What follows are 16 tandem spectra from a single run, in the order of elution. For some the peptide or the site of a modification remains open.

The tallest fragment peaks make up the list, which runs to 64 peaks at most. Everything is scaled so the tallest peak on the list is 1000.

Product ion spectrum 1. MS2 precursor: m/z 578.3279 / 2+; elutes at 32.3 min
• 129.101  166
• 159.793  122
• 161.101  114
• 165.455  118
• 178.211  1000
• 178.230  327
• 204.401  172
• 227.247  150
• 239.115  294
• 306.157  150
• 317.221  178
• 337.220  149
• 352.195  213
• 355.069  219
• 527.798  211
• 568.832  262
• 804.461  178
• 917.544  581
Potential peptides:
1. THISK(+114.04)GTLGK - high
Bond coverage: 4 of 9 | Taxon: Homo sapiens
Identified fragments: y8+ at 917.544, b2+ at 239.115, b3+ at 352.195, y9++ at 527.798, y3+ at 317.221, y7+ at 804.461, y1-H2O+ at 129.101

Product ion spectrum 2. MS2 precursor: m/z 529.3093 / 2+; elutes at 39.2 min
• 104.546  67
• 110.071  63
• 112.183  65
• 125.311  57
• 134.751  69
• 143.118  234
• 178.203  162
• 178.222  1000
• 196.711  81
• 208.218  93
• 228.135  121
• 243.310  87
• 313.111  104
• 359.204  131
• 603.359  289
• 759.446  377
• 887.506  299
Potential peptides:
1. GLGAGVSK(+114.04)VR - high
Bond coverage: 4 of 9 | Taxon: Homo sapiens
Identified fragments: y6+ at 759.446, y8+ at 887.506, y4+ at 603.359, a2+ at 143.118, b3+ at 228.135

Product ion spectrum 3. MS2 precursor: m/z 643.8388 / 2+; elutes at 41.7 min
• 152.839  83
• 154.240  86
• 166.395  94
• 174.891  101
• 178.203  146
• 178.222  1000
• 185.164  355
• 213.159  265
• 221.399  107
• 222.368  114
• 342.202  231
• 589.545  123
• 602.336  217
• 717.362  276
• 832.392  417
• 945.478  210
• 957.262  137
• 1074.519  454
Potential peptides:
1. LVEEQNAEKAR - low
Identified fragments: y9+ at 1074.519, a2+ at 185.164, b2+ at 213.159, b3+ at 342.202, y8+ at 945.478

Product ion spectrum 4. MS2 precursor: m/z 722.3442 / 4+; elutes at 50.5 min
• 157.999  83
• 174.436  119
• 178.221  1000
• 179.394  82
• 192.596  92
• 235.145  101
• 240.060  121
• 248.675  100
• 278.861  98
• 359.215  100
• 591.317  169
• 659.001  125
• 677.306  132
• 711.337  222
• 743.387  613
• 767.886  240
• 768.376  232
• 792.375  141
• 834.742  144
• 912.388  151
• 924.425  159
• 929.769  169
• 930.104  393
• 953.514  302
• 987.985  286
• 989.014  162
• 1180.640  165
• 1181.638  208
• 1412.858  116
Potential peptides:
1. VGNDTHC(+57.02)QPTK(+114.04)IGC(+57.02)NHPLPGPGPYR - high
Bond coverage: 6 of 24 | Taxon: Homo sapiens
Identified fragments: y7+ at 743.387, y24+++ isotope at 930.104, y9+ at 953.514, y17++ at 987.985, y14++ at 767.886, y13++ at 711.337, y24+++ at 929.769, y17+++ at 659.001

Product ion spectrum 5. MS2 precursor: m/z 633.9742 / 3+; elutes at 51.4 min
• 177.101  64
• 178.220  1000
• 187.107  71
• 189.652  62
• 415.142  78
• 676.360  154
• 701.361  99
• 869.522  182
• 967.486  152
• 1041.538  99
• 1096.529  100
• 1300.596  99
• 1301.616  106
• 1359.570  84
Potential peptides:
1. VDQSAVGFEYQGK(+114.04)TEK - high
Bond coverage: 4 of 15 | Taxon: Homo sapiens
Identified fragments: y5+ at 676.360, y7+ at 967.486, y8+ at 1096.529, y10+ at 1300.596, a2+ at 187.107

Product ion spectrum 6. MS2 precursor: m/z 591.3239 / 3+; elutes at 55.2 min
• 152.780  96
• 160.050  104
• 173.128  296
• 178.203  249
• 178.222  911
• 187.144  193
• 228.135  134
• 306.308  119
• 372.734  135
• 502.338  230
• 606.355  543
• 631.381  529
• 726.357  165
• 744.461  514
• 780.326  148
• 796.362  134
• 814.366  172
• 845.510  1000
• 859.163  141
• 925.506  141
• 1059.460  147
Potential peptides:
1. INQQENSLTLEK(+114.04)LK - high
2. INQQENSLTLEKLK(+114.04) - very low
Bond coverage: 6 of 13 | Taxon: Homo sapiens
Identified fragments, assuming the first: y6+ at 845.510, y4+ at 631.381, y5+ at 744.461, y3+ at 502.338, b7+ at 814.366, y5++ at 372.734, b2+ at 228.135, b7-H2O+ at 796.362

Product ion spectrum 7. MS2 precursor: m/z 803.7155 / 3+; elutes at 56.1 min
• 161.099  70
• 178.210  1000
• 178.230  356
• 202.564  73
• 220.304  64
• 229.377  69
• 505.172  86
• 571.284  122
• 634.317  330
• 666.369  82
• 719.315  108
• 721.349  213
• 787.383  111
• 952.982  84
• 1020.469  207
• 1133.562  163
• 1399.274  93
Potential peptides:
1. M(+15.99)QNDSILK(+114.04)SELGNQSPSTSSR - high
Bond coverage: 5 of 20 | Taxon: Homo sapiens
Identified fragments: y6+ at 634.317, y7+ at 721.349, y10+ at 1020.469, y11+ at 1133.562, y14-H2O++ at 787.383, b4+ at 505.172, y17++ at 952.982

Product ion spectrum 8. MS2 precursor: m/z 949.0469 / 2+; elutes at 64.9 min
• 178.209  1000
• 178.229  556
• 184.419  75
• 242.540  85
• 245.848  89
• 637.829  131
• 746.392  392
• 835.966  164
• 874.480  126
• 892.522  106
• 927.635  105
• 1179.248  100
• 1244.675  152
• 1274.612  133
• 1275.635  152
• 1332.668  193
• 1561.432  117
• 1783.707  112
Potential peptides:
1. ILLAELEQLKGQGK(+114.04)SR - high
Bond coverage: 4 of 15 | Taxon: Homo sapiens
Identified fragments: y6+ at 746.392, y14++ at 835.966, y10+ at 1244.675, y7+ at 874.480

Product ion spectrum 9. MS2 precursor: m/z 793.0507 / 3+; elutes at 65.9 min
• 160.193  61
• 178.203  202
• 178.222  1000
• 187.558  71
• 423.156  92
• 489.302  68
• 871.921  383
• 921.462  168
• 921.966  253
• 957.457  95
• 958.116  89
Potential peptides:
1. YGSDIVPFSKVDEEQMK(+114.04)YK - very low
2. YGSDIVPFSK(+114.04)VDEEQMKYK - very low
Identified fragments, assuming the first: y13++ at 871.921, y14++ isotope at 921.966, y14++ at 921.462, b4+ at 423.156

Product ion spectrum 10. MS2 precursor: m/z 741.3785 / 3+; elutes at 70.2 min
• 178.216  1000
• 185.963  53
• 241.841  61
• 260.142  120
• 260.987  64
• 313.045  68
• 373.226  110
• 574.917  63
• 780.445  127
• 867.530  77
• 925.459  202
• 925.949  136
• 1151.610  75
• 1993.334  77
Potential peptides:
1. MKIPETLEEDQQFMLK(+114.04)K - high
Bond coverage: 4 of 16 | Taxon: Homo sapiens
Identified fragments: y14++ at 925.459, y5+ at 780.445, b2+ at 260.142, b3+ at 373.226, y8+ at 1151.610

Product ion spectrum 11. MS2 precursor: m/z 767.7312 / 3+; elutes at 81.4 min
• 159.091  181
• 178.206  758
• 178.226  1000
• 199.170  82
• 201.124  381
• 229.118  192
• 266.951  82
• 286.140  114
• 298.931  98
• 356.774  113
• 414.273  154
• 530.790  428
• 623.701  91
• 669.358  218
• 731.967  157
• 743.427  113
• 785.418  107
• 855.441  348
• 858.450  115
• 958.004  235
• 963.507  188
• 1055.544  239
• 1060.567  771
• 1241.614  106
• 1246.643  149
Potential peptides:
1. DLGTPSEK(+114.04)IWPGYSELPAVK - high
Bond coverage: 8 of 19 | Taxon: Homo sapiens
Identified fragments: y10+ at 1060.567, y10++ at 530.790, a2+ at 201.124, int PSEK(+114.04)IW at 855.441, b9+ at 1055.544, y16++ at 958.004, int PSEK(+114.04)I at 669.358, b2+ at 229.118, y9+ at 963.507, W immonium at 159.091, y4+ at 414.273, y11+ at 1246.643, b3+ at 286.140, y7+ at 743.427, b10+ at 1241.614

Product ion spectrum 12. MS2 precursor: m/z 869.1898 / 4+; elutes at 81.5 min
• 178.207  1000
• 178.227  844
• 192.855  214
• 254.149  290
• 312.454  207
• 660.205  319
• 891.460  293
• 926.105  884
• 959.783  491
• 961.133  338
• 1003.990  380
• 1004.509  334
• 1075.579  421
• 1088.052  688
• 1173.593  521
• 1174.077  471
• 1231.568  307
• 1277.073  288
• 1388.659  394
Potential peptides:
1. LSALVLTPSMDGNPASSK(+114.04)SSFGHPYTIPESLR - low
Identified fragments: y25+++ at 926.105, y19++ at 1088.052, y21++ at 1173.593, y26+++ at 959.783, y9+ at 1075.579, y25++ at 1388.659, y17++ at 1003.990, b3-H2O+ at 254.149

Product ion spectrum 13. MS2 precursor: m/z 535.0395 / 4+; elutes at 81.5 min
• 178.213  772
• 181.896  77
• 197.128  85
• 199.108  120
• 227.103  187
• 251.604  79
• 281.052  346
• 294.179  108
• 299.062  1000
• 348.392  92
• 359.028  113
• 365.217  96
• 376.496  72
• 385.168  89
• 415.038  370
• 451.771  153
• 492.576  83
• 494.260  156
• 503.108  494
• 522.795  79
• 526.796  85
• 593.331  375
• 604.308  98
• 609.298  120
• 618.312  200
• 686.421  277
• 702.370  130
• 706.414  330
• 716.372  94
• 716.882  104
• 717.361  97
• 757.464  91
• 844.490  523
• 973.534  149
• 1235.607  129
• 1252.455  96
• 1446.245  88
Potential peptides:
1. K(+114.04)GPEFTKDFAPVIVEAFK - low
2. KGPEFTK(+114.04)DFAPVIVEAFK - low
Taxon: Homo sapiens
Identified fragments, assuming the first: y5+ at 593.331, y6+ at 706.414, b10++ at 618.312, y4+ at 494.260, y8++ at 451.771, b10+ at 1235.607, b10-H2O++ at 609.298, y2+ at 294.179, y3+ at 365.217, b12++ at 716.372

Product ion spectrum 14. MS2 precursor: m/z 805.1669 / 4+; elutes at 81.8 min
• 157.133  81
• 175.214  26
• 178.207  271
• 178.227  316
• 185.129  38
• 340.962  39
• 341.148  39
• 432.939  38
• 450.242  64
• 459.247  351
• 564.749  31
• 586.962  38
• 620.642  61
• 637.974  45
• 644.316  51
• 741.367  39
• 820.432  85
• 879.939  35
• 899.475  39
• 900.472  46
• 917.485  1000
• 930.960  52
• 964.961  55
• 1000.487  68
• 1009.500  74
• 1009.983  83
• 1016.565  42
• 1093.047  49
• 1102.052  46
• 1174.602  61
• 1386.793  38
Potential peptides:
1. LAPNEFPHK(+114.04)LYIQNYTSAVPGTC(+57.02)LTIR - low
Identified fragments: y8+ at 917.485, y8++ at 459.247, y7+ at 820.432, a2+ at 157.133, y8-H2O++ at 450.242, b18-NH3++ at 1093.047, y8-NH3+ at 900.472, y9+ at 1016.565, y8-H2O+ at 899.475, int PNE at 341.148, b2+ at 185.129

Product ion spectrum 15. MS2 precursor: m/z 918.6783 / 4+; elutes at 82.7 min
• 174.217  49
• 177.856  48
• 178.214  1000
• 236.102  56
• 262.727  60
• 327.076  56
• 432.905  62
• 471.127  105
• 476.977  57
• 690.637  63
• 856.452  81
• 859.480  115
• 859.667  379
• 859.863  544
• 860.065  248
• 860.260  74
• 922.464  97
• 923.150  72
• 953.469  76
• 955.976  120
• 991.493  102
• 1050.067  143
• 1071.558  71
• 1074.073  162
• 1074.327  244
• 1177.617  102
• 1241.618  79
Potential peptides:
1. K(+114.04)TQPSMVSNPGSC(+57.02)SDPQPSPEM(+15.99)KPHSYLDAIR - low
2. K(+114.04)TQPSM(+15.99)VSNPGSC(+57.02)SDPQPSPEMKPHSYLDAIR - very low
Identified fragments, assuming the first: y17++ at 991.493, b11+ at 1241.618, y9+ at 1071.558

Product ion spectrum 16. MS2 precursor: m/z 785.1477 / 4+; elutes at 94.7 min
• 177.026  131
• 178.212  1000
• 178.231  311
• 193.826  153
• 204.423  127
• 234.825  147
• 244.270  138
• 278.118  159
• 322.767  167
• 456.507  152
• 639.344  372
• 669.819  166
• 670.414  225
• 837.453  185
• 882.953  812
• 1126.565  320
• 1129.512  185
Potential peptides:
1. LQSWEETWSLIPEK(+114.04)GLPEDDPDIVVK - low
Identified fragments: y15++ at 882.953, int PEK(+114.04)GL at 639.344, y10+ at 1126.565, y6+ at 670.414, b9-H2O+ at 1129.512

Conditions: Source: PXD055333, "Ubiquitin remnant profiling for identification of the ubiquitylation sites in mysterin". Sample source (organism): Homo sapiens. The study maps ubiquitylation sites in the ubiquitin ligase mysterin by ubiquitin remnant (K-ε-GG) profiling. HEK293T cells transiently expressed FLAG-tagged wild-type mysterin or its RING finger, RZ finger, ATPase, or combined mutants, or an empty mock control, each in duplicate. Experimental condition: strain: HEK293T; material: cells; extract: K-ε-GG ubiquitin remnant peptide enrichment. The peptides come from proteins digested with trypsin. Instrument used: Orbitrap Fusion Lumos. Fragmentation used: HCD.